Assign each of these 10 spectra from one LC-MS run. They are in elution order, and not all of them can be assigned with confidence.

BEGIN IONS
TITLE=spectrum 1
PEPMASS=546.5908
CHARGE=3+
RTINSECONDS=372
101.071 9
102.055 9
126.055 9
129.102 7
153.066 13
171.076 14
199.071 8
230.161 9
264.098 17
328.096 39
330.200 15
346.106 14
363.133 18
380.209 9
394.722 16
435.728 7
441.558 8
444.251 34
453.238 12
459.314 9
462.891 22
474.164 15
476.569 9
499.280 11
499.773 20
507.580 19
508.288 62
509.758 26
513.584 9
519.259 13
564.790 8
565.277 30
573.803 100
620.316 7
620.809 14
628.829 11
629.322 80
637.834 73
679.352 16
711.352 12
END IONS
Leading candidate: ESM(ox)QMQVEAERRK
Estimated confidence: fairly confident
Matched peaks:
101.071 Imm-Q
102.055 a1+
129.102 y1-H2O+
199.071 b2-H2O+
230.161 y3++
330.200 y5++
346.106 b3-H2O+
363.133 internal SM(ox)Q
394.722 y6++
444.251 y7++
459.314 y3+
474.164 b4-H2O+
499.280 y8-H2O++
499.773 y8-NH3++
508.288 y8++
573.803 y9++
628.829 y10-H2O++
629.322 y10-NH3++
637.834 y10++
679.352 y11-CH4SO++
711.352 y11++

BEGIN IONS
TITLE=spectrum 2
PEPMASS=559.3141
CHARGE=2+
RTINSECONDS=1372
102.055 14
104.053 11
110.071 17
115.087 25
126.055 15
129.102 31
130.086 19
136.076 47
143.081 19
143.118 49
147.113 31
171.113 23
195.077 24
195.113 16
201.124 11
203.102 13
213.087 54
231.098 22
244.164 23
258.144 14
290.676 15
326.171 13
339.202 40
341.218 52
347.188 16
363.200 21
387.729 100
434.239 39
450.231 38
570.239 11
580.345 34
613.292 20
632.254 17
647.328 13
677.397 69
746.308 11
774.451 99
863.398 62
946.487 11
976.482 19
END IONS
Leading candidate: ETLPPPAAPPK
Estimated confidence: confident
Matched peaks:
102.055 a1+
115.087 internal AA-CO
129.102 y1-H2O+
130.086 y1-NH3+
143.081 internal AA
147.113 y1+
195.113 internal PP
203.102 a2+
213.087 b2-H2O+
231.098 b2+
244.164 y2+
290.676 y6++
326.171 b3-H2O+
339.202 y7++
341.218 y3+
363.200 internal PPPA
387.729 y8++
434.239 internal PPPAA
580.345 y6+
677.397 y7+
774.451 y8+

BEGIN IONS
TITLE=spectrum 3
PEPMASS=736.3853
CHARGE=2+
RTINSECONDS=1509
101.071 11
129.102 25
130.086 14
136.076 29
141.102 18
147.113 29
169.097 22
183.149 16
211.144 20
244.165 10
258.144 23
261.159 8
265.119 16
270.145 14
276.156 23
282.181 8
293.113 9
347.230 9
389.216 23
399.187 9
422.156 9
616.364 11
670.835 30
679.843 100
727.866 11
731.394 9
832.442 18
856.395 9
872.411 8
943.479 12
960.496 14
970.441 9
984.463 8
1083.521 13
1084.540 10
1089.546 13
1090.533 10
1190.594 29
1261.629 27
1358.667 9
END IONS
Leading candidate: IPATEQTN(deam)QVIEK
Estimated confidence: fairly confident
Matched peaks:
101.071 Imm-Q
129.102 y1-H2O+
130.086 y1-NH3+
141.102 internal PA-CO
147.113 y1+
169.097 internal PA
183.149 a2+
211.144 b2+
258.144 y2-H2O+
270.145 internal PAT
276.156 y2+
282.181 b3+
399.187 internal PATE
616.364 y5+
670.835 y12-H2O++
679.843 y12++
727.866 prec-NH3++
731.394 y6+
832.442 y7+
856.395 b8+
943.479 y8-NH3+
960.496 y8+
984.463 b9+
1083.521 b10+
1089.546 y9+
1190.594 y10+
1261.629 y11+
1358.667 y12+

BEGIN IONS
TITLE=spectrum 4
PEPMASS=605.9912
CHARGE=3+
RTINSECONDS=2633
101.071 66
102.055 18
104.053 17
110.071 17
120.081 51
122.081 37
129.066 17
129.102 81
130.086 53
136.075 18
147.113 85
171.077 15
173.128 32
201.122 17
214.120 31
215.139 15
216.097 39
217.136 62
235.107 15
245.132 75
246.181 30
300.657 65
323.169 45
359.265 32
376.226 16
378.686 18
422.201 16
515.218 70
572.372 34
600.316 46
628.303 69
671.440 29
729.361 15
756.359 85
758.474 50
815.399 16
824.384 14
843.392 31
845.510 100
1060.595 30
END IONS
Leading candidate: DERNLQSQSSVNVIVK
Estimated confidence: confident
Matched peaks:
101.071 Imm-Q
102.055 Imm-E
129.102 y1-H2O+
130.086 y1-NH3+
147.113 y1+
214.120 internal VN
216.097 internal QS
246.181 y2+
359.265 y3+
378.686 b6++
422.201 b7++
515.218 b4+
572.372 y5+
600.316 prec-NH3+++
628.303 b5+
671.440 y6+
756.359 b6+
758.474 y7+
815.399 a7+
843.392 b7+
845.510 y8+
1060.595 y10+

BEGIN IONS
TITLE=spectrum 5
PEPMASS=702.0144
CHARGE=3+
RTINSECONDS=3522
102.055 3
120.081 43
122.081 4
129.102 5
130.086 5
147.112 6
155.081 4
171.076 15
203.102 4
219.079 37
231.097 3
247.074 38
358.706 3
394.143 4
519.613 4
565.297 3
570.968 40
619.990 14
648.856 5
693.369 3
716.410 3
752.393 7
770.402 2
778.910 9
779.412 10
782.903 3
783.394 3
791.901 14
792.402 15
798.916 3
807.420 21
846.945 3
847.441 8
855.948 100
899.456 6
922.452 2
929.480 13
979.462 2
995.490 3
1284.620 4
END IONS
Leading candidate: DMFPGPYPRTPEERAAAAK
Estimated confidence: fairly confident
Matched peaks:
102.055 Imm-E
120.081 Imm-F
129.102 y1-H2O+
130.086 y1-NH3+
147.112 y1+
155.081 internal PG
219.079 a2+
247.074 b2+
358.706 y7++
394.143 b3+
570.968 y16+++
619.990 y17+++
648.856 y12++
716.410 y7+
770.402 y14-NH3++
778.910 y14++
779.412 y14++ M+1
798.916 y15-NH3++
807.420 y15++
846.945 y16-H2O++
847.441 y16-NH3++
855.948 y16++
929.480 y17++
979.462 b18++

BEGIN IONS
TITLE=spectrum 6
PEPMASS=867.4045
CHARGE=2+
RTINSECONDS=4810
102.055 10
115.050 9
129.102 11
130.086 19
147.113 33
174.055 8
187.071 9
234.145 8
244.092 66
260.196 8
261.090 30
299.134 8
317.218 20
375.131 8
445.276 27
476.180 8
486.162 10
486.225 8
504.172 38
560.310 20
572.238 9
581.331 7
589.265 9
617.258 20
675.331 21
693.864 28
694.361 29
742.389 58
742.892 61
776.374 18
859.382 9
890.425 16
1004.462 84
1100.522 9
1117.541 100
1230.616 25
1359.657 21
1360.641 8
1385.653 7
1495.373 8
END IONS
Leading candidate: GGEMEILNNTDN(deam)QGIK
Estimated confidence: fairly confident
Matched peaks:
102.055 Imm-E
115.050 b2+
129.102 y1-H2O+
130.086 y1-NH3+
147.113 y1+
187.071 internal GE
244.092 b3+
260.196 y2+
261.090 internal EM
317.218 y3+
375.131 b4+
445.276 y4+
476.180 a5+
486.162 b5-H2O+
504.172 b5+
560.310 y5+
589.265 a6+
617.258 b6+
675.331 y6+
776.374 y7+
890.425 y8+
1004.462 y9+
1100.522 y10-NH3+
1117.541 y10+
1230.616 y11+
1359.657 y12+

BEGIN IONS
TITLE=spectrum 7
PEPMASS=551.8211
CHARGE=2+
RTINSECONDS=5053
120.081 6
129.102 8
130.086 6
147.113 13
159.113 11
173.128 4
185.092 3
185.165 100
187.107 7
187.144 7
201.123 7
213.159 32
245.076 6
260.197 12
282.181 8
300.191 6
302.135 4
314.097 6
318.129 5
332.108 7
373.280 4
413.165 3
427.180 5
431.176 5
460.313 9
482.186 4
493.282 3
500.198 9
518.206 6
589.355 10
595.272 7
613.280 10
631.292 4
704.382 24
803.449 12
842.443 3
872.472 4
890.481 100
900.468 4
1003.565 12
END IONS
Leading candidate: VLSVDESIIK
Estimated confidence: confident
Matched peaks:
129.102 y1-H2O+
130.086 y1-NH3+
147.113 y1+
159.113 internal SV-CO
173.128 internal LS-CO
185.165 a2+
187.107 internal SV
201.123 internal LS
213.159 b2+
245.076 internal DE
260.197 y2+
282.181 b3-H2O+
300.191 b3+
302.135 internal SVD
314.097 internal DES-H2O
332.108 internal DES
373.280 y3+
431.176 internal SVDE
460.313 y4+
493.282 y9-H2O++
589.355 y5+
704.382 y6+
803.449 y7+
872.472 y8-H2O+
890.481 y8+
1003.565 y9+

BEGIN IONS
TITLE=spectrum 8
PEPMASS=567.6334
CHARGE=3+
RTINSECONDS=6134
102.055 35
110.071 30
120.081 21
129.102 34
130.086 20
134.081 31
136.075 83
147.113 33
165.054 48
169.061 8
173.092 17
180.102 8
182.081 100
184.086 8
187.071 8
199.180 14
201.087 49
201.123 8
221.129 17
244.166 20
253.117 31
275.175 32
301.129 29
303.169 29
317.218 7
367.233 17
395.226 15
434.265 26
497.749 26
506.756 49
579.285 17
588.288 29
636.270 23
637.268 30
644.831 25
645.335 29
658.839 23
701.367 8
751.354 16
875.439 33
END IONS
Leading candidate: EGLLLYHTEN(deam)NVGLK
Estimated confidence: tentative
Alternatives: EGLLLYHTENN(deam)VGLK [tentative]
The peaks do not settle the modification site.
Matched peaks (first sequence):
102.055 a1+
110.071 Imm-H
129.102 y1-H2O+
130.086 y1-NH3+
136.075 Imm-Y
147.113 y1+
169.061 b2-H2O+
187.071 b2+
317.218 y3+
395.226 b4-H2O+
497.749 y9-H2O++
506.756 y9++
579.285 y10-H2O++
588.288 y10++
644.831 y11++
645.335 y11++ M+1
701.367 y12++
875.439 y8+

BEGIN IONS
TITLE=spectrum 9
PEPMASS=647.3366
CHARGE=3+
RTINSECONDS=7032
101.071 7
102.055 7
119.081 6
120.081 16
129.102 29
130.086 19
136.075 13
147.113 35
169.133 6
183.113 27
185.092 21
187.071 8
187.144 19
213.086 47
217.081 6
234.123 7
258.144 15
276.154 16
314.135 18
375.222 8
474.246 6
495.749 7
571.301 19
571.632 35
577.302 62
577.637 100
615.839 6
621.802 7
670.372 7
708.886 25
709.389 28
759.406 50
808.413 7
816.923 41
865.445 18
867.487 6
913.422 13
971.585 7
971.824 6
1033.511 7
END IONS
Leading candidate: (pyro)-QVPDTSVQETDRILVEK
Estimated confidence: confident
Matched peaks:
101.071 Imm-Q
102.055 Imm-E
129.102 y1-H2O+
130.086 y1-NH3+
147.113 y1+
183.113 a2+
258.144 y2-H2O+
276.154 y2+
314.135 internal PDT
375.222 y3+
577.302 y15+++
577.637 y15+++ M+1
615.839 y10++
708.886 y12++
709.389 y12++ M+1
759.406 y13++
808.413 y14-NH3++
816.923 y14++
865.445 y15++

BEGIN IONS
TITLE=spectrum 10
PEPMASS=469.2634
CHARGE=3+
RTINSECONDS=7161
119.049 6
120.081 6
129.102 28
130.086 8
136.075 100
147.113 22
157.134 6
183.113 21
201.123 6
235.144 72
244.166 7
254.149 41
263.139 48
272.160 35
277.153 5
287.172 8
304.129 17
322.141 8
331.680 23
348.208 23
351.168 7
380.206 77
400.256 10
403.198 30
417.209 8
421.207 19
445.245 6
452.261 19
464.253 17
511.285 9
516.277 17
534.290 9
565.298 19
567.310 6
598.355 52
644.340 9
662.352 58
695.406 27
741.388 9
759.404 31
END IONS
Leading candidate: YVISAIPPTLGM(ox)K
Estimated confidence: confident
Matched peaks:
129.102 y1-H2O+
130.086 y1-NH3+
136.075 Imm-Y
147.113 y1+
183.113 internal IS-H2O
201.123 internal IS
235.144 a2+
254.149 internal ISA-H2O
263.139 b2+
272.160 internal ISA
287.172 y3-CH4SO+
331.680 y6++
348.208 y7-CH4SO++
351.168 y3+
380.206 y7++
400.256 y4-CH4SO+
445.245 b4-H2O+
464.253 y4+
516.277 b5-H2O+
534.290 b5+
565.298 y5+
598.355 y6-CH4SO+
644.340 y6-H2O+
662.352 y6+
695.406 y7-CH4SO+
741.388 y7-H2O+
759.404 y7+

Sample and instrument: Sample: Homo sapiens. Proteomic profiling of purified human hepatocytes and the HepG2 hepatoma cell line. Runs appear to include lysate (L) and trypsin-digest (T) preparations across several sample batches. Experimental condition: method: Q Exactive, LC-MS/MS. The digest was prepared with trypsin. Frag. method: HCD.